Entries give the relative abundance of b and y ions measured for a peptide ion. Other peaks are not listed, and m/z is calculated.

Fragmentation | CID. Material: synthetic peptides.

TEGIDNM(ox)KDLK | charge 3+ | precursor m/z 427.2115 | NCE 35
147.11 1 y(1)
188.12 1 y(3)++
231.10 13 b(2)
252.16 1 y(4)++
260.20 21 y(2)
288.12 1 b(3)
325.68 1 y(5)++
375.22 1 y(3)
382.70 4 y(6)++
401.20 3 b(4)
440.22 3 y(7)++
453.21 1 b(8)++
496.76 1 y(8)++
503.32 2 y(4)
510.72 24 b(9)++
516.23 3 b(5)
525.27 100 y(9)++
589.79 6 y(10)++
630.27 1 b(6)
650.35 1 y(5)
764.40 1 y(6)
777.31 1 b(7)
879.42 1 y(7)
905.40 1 b(8)
1020.43 1 b(9)

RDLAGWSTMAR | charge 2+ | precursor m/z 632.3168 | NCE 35
246.16 2 y(2)
257.14 1 b(5)++
272.14 15 b(2)
283.14 1 y(5)++
350.18 3 b(6)++
376.18 2 y(6)++
377.20 2 y(3)
385.22 100 b(3)
393.70 1 b(7)++
404.69 1 y(7)++
440.21 2 y(8)++
444.22 2 b(8)++
456.26 8 b(4)
478.24 5 y(4)
509.74 4 b(9)++
513.28 18 b(5)
545.26 3 b(10)++
554.27 24 y(10)++
565.28 9 y(5)
699.36 16 b(6)
751.36 9 y(6)
786.39 8 b(7)
808.38 16 y(7)
879.41 16 y(8)
887.44 16 b(8)
992.50 48 y(9)
1018.48 18 b(9)
1089.51 38 b(10)
1107.53 28 y(10)

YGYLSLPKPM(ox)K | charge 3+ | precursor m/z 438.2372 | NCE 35
147.11 2 y(1)
221.09 11 b(2)
260.15 1 y(4)++
294.15 1 y(2)
308.68 8 y(5)++
365.22 6 y(6)++
384.16 4 b(3)
391.20 3 y(3)
408.74 10 y(7)++
461.76 1 b(8)++
465.28 19 y(8)++
497.24 1 b(4)
510.28 1 b(9)++
519.30 1 y(4)
546.81 68 y(9)++
575.32 100 y(10)++
584.27 2 b(5)
616.35 12 y(5)
697.36 1 b(6)
729.43 1 y(6)
794.41 1 b(7)
816.46 3 y(7)
922.50 1 b(8)
929.55 1 y(8)

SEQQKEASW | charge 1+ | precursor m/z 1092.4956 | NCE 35
345.14 4 b(3)
363.17 1 y(3)
473.20 21 b(4)
492.21 1 y(4)
601.29 14 b(5)
620.30 25 y(5)
730.34 75 b(6)
748.36 10 y(6)
801.37 91 b(7)
876.42 14 y(7)
888.41 100 b(8)
1005.46 1 y(8)

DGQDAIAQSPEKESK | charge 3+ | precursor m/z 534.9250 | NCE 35
173.06 2 b(2)
182.10 1 y(3)++
234.14 3 y(2)
246.14 1 y(4)++
301.11 4 b(3)
359.19 1 y(6)++
363.19 1 y(3)
402.71 5 y(7)++
416.14 4 b(4)
466.74 7 y(8)++
487.18 5 b(5)
491.28 2 y(4)
502.26 60 y(9)++
558.80 38 y(10)++
594.32 21 y(11)++
600.26 4 b(6)
620.79 1 b(12)++
651.83 100 y(12)++
671.30 1 b(7)
685.32 3 b(13)++
715.86 10 y(13)++
717.38 1 y(6)
728.83 1 b(14)++
744.37 2 y(14)++
799.36 1 b(8)
804.41 1 y(7)
886.39 1 b(9)
932.47 1 y(8)
983.44 1 b(10)
1003.51 1 y(9)
1112.49 1 b(11)
1240.58 1 b(12)
1369.62 1 b(13)

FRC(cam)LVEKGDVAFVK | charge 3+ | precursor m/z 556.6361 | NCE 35
197.13 1 y(3)++
232.61 1 b(3)++
232.65 1 y(4)++
246.18 11 y(2)
282.18 1 y(5)++
289.15 1 b(4)++
304.18 7 b(2)
338.68 4 b(5)++
339.69 2 y(6)++
368.21 6 y(7)++
393.25 8 y(3)
403.20 3 b(6)++
432.25 20 y(8)++
464.21 19 b(3)
464.29 19 y(4)
467.25 10 b(7)++
495.76 14 b(8)++
563.36 20 y(5)
577.29 27 b(4)
602.81 12 b(10)++
602.85 12 y(11)++
638.33 28 b(11)++
676.36 82 b(5)
678.38 25 y(6)
682.87 9 y(12)++
711.86 51 b(12)++
735.40 100 y(7)
761.40 48 b(13)++
805.40 92 b(6)
863.50 16 y(8)
933.50 8 b(7)
990.52 1 b(8)
992.54 9 y(9)
1091.61 1 y(10)
1105.55 3 b(9)
1204.61 2 b(10)
1204.69 2 y(11)
1275.65 1 b(11)
1422.72 1 b(12)

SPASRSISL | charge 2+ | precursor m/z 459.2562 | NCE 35
132.10 3 y(1)
185.09 14 b(2)
219.13 55 y(2)
250.13 1 b(5)++
256.13 11 b(3)
288.18 1 y(5)++
293.65 2 b(6)++
332.22 41 y(3)
343.16 4 b(4)
350.19 11 b(7)++
367.21 13 y(7)++
393.71 36 b(8)++
415.74 52 y(8)++
419.25 2 y(4)
499.26 8 b(5)
575.35 7 y(5)
586.29 39 b(6)
662.38 27 y(6)
699.38 100 b(7)
733.42 37 y(7)
786.41 21 b(8)
830.47 1 y(8)

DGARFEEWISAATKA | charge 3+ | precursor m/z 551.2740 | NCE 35
160.10 1 y(3)++
173.06 3 b(2)
218.15 8 y(2)
231.14 3 y(5)++
244.09 5 b(3)
274.13 9 b(5)++
274.66 9 y(6)++
319.20 14 y(3)
331.20 26 y(7)++
390.23 33 y(4)
400.19 2 b(4)
403.18 18 b(7)++
424.24 10 y(8)++
461.27 38 y(5)
488.76 32 y(9)++
496.22 61 b(8)++
596.28 49 b(10)++
631.79 18 b(11)++
661.39 22 y(7)
667.31 31 b(12)++
676.30 9 b(6)
704.86 7 y(12)++
717.84 89 b(13)++
740.38 8 y(13)++
781.88 100 b(14)++
805.35 11 b(7)
847.47 5 y(8)
976.51 2 y(9)
991.43 25 b(8)
1104.51 5 b(9)
1105.55 2 y(10)
1191.54 1 b(10)
1262.58 1 b(11)
1333.62 1 b(12)
1434.66 2 b(13)